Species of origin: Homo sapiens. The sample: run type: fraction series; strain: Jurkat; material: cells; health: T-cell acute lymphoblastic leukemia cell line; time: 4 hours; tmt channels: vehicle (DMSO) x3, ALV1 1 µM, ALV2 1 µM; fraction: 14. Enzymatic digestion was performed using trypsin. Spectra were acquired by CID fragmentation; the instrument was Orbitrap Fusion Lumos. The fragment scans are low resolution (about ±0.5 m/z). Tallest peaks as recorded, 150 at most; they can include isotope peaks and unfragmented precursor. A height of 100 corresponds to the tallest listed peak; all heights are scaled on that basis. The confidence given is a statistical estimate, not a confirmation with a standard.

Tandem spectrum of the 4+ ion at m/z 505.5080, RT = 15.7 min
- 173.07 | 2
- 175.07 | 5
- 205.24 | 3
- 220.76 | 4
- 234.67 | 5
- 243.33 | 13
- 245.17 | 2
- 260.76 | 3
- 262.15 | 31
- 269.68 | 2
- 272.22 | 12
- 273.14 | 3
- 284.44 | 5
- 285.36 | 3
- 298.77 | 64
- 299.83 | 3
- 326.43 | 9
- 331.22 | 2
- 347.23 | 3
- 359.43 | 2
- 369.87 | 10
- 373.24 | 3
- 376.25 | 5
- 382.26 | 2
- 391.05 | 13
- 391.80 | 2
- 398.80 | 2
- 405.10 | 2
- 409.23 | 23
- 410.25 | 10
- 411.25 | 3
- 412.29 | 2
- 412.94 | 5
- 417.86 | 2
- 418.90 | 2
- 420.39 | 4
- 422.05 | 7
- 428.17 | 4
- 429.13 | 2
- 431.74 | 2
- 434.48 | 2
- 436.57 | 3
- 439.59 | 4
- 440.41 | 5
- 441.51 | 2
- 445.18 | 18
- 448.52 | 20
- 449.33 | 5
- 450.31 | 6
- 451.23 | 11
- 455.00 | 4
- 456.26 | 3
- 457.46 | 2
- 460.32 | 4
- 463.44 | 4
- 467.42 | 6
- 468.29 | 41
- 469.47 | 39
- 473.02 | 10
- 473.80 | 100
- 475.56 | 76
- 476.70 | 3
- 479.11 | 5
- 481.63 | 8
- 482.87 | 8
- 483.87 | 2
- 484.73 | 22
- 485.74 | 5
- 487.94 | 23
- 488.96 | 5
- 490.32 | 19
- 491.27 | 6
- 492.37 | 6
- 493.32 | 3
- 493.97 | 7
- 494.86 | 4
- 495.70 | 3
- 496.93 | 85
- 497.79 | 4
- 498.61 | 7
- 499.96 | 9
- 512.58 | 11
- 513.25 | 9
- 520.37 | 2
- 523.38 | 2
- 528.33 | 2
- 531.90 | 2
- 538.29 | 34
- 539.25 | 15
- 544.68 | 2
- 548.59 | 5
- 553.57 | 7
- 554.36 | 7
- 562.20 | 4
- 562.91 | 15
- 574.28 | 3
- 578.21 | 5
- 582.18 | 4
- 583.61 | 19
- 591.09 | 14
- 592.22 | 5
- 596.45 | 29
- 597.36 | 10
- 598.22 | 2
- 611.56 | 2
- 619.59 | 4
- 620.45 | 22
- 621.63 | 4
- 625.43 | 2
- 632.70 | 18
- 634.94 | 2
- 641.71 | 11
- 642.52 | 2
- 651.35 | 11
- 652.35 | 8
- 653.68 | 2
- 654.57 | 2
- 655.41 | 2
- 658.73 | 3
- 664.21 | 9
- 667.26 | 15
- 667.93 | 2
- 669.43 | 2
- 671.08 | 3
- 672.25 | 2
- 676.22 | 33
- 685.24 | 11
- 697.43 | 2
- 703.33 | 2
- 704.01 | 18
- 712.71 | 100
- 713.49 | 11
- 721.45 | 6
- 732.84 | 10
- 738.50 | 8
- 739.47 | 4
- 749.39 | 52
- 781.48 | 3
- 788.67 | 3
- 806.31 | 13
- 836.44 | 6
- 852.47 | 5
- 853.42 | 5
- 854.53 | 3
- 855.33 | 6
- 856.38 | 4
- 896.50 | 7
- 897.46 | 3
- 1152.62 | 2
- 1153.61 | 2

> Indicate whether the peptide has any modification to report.
Yes, it is modified: a TMT 6/10/11-plex tag on the N-terminus.

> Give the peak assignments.
175.07 [y1+] | 272.22 [y2+] | 409.23 [y3+] | 538.29 [y4+] | 651.35 [y5+] | 326.43 [y5++] | 738.50 [y6+] | 896.50 [y8+] | 620.45 [y11++] | 664.21 [y12++] | 712.71 [y13++] | 475.56 [y13+++] | 331.22 [b1+] | 468.29 [b2+] | 596.45 [b3+] | 298.77 [b3++] | 591.09 [b9++] | 641.71 [b10++] | 685.24 [b11++] | 806.31 [b13++] | 583.61 [b14+++] | 369.87 [y6++ or y10-H2O+++] | 391.05 [b5++ or y3-H2O+] | 448.52 [b6++ or y8++] | 539.25 [y4+ 13C] | 597.36 [b3+ 13C] | 739.47 [y6+ 13C] | 897.46 [y8+ 13C]

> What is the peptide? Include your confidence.
[TMT6plex]-THQPSDEVGTSIEHPR
Reliability: very strong, 99%
Alternative assignments: none in contention

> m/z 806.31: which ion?
mz=806.31; ion=b13++; description=the first 13 residues (THQPSDEVGTSIE), charge 2+

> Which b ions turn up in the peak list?
b1, b2, b3, b9, b10, b11, b13 and b14.

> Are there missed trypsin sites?
Missed sites: 0.

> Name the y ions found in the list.
y1, y2, y3, y4, y5, y6, y8, y11, y12 and y13.